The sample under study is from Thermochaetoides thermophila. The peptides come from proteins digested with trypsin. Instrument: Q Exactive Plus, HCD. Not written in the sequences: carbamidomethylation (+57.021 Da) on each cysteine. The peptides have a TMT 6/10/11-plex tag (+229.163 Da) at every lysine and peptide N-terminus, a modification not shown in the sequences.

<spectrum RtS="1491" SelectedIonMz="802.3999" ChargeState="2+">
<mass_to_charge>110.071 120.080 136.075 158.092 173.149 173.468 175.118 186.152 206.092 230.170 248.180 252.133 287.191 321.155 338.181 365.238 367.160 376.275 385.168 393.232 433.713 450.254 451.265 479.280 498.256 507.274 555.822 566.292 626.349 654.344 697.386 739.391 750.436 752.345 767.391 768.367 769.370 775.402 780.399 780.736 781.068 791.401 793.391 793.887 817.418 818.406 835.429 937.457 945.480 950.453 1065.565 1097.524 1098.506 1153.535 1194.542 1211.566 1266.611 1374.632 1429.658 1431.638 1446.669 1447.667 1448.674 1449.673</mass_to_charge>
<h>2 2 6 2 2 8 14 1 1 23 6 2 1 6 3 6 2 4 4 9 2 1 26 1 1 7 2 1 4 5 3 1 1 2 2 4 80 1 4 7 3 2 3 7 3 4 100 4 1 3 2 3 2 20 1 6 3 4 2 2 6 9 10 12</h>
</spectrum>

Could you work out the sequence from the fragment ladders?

Precursor at m/z 802.3999 and 2+, hence neutral mass 1602.785 Da.

y series, reading in from the C-terminus, initial value water plus a proton (19.018):
y1 175.118: +156.100 = R
y2 338.181: +163.063 = Y
y3 451.265: +113.084 = L/I
y4 566.292: +115.027 = D
y? 835.429: +269.137 = unidentified residues
y? 950.453: +115.024 = D
y? 1097.524: +147.071 = F
y? 1211.566: +114.042 = N
MH+ - last y ion: 392.23 = Y with the terminal +229.16

b ladder, starting at 1.007 for a proton, read from the N-terminus:
b1 393.232: +392.225 = Y with the terminal +229.16
b2 507.274: +114.042 = N
b3 654.344: +147.070 = F
b4 769.370: +115.026 = D
b6 937.457: +168.087 = a gap (could be A + P, in either order)
b8 1153.535: +216.078 = a gap (could be D + T, or E + S, in either order)
b9 1266.611: +113.076 = L/I
Spacing between the final b ion and MH+ minus water: 319.17 = a gap (could be R + Y, in either order)

Between the cleavages of b 937.457 and y 566.292, by the precursor mass: 101.05 = T

That gives YNFD[168.087 Da]TDLYR; these steps do not settle the rest. L is written for L/I.

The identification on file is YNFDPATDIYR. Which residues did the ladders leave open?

168.087: PA, 168.090 by calculation
The whole peptide comes to 1602.788 Da, against 1602.785 measured.

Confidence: confident, 99%
Peak assignments:
m/z 120.080: immonium F
m/z 136.075: immonium Y
m/z 158.092: y(1)-NH3
m/z 175.118: y(1)
m/z 230.170: whole tag
m/z 321.155: y(2)-NH3
m/z 338.181: y(2)
m/z 365.238: a(1)
m/z 385.168: int(DPAT)
m/z 393.232: b(1)
m/z 451.265: y(3)
m/z 479.280: a(2)
m/z 498.256: int(PATDI)
m/z 507.274: b(2)
m/z 566.292: y(4)
m/z 626.349: a(3)
m/z 654.344: b(3)
m/z 752.345: b(4)-NH3
m/z 769.370: b(4)
m/z 793.391: precursor-H2O^2+
m/z 793.887: precursor-NH3^2+
m/z 817.418: y(7)-H2O
m/z 818.406: y(7)-NH3
m/z 835.429: y(7)
m/z 937.457: b(6)
m/z 950.453: y(8)
m/z 1097.524: y(9)
m/z 1153.535: b(8)
m/z 1194.542: y(10)-NH3
m/z 1211.566: y(10)
m/z 1266.611: b(9)